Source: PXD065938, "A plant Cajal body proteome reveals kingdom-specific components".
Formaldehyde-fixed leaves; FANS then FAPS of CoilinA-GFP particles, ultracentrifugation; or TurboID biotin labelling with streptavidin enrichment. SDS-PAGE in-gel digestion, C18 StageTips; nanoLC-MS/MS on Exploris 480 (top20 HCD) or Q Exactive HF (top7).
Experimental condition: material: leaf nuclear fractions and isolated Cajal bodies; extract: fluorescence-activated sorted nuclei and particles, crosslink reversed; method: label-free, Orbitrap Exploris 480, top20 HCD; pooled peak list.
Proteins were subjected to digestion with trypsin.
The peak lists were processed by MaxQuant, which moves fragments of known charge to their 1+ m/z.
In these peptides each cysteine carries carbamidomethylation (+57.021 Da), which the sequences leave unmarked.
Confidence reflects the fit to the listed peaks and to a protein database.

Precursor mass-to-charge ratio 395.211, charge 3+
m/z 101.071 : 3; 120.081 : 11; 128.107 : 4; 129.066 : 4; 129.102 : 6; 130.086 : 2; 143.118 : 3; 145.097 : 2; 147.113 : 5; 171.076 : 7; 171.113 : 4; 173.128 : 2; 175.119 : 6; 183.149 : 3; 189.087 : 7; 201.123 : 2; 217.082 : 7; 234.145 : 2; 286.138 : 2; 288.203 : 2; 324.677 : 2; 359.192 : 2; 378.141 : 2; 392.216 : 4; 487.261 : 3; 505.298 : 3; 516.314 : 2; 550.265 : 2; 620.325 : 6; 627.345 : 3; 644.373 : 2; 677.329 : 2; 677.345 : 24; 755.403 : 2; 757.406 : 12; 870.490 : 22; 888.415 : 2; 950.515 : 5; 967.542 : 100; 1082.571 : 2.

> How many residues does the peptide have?
Residues: 11.

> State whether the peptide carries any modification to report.
No, none.

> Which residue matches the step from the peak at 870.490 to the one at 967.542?
gap=97.052; residue=proline (P); residue mass=97.053

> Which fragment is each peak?
175.119 = y_1+; 487.261 = y_5+; 757.406 = y_7+; 870.490 = y_8+; 967.542 = y_9+; 1082.571 = y_10+; 217.082 = b_2+; 950.515 = y_9-NH3+; 189.087 = a_2+; 286.138 = a_3+; 101.071 = int(AG-CO); 129.066 = int(AG)

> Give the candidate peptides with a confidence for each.
TDPLNRPSAGR
Confidence: confident

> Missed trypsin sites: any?
No.

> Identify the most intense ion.
The ion at m/z 967.542 is y_9+, corresponding to the last 9 residues (PLNRPSAGR), charge 1+.